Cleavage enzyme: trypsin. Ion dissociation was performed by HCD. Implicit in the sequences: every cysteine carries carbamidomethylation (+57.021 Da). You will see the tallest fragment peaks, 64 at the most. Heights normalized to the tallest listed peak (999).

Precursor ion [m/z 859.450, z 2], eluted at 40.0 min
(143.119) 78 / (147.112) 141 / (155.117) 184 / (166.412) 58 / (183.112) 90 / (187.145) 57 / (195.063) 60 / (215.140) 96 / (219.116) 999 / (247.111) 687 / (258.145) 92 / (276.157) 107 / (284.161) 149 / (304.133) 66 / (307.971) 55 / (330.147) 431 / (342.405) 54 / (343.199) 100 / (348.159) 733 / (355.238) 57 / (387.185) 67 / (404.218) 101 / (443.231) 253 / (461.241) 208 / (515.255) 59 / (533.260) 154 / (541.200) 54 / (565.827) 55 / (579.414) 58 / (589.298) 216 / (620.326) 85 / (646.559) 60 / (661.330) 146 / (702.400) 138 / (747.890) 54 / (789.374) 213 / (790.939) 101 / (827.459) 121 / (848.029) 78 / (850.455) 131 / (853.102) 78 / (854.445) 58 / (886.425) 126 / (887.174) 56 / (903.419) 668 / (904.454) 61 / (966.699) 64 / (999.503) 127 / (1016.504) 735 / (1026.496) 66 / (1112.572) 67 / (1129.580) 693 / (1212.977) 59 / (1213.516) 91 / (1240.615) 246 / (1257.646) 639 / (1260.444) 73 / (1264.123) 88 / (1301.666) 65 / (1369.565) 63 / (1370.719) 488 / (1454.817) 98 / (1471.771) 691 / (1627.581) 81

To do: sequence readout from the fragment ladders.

The neutral mass is 1716.885 Da for the 2+ precursor at m/z 859.450.

Stepping through the y ions from the C-terminus, beginning from water plus a proton (19.018):
y1 147.112: +128.094 = K
y2 276.157: +129.045 = E
y3 404.218: +128.061 = Q
y4 533.260: +129.042 = E
y6 789.374: +256.114 = maybe Q + Q
y7 903.419: +114.045 = N
y8 1016.504: +113.085 = L/I
y9 1129.580: +113.076 = L/I
y10 1257.646: +128.066 = Q
y11 1370.719: +113.073 = L/I
y12 1471.771: +101.052 = T
Difference between MH+ and the last y ion: 246.12 = maybe F + V, or M(+15.99) + V; order not shown

b series, N-terminal end first, starting from the mass of a proton (1.007):
b2 247.111: +246.104 = maybe M(+15.99) + V; order not shown
b3 348.159: +101.048 = T
b4 461.241: +113.082 = L/I
b5 589.298: +128.057 = Q

Partial sequence: <gap 246.104>TLQLLN<gap 256.114>EQEK. Each L may be isoleucine.

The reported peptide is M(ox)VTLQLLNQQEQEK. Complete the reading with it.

The gap of 246.104 is M(ox)V, calculated 246.104.
The gap of 256.114 is QQ, calculated 256.117.
Calculated mass 1716.872 Da; observed 1716.885 Da.

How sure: fairly confident
Matched peaks: 219.116 (a2) | 1016.504 (y8) | 348.159 (b3) | 1129.580 (y9) | 1471.771 (y12) | 247.111 (b2) | 903.419 (y7) | 1257.646 (y10) | 1370.719 (y11) | 330.147 (b3-H2O) | 443.231 (b4-H2O) | 1240.615 (y10-NH3) | 589.298 (b5) | 789.374 (y6) | 461.241 (b4) | 533.260 (y4) | 284.161 (b3-CH4SO) | 147.112 (y1) | 276.157 (y2) | 404.218 (y3) | 343.199 (int(TLQ)) | 215.140 (int(TL)) | 258.145 (y2-H2O) | 183.112 (b2-CH4SO) | 620.326 (y10-H2O^2) | 387.185 (y3-NH3) | 1112.572 (y9-NH3) | 515.255 (y4-H2O) | 187.145 (int(TL-CO))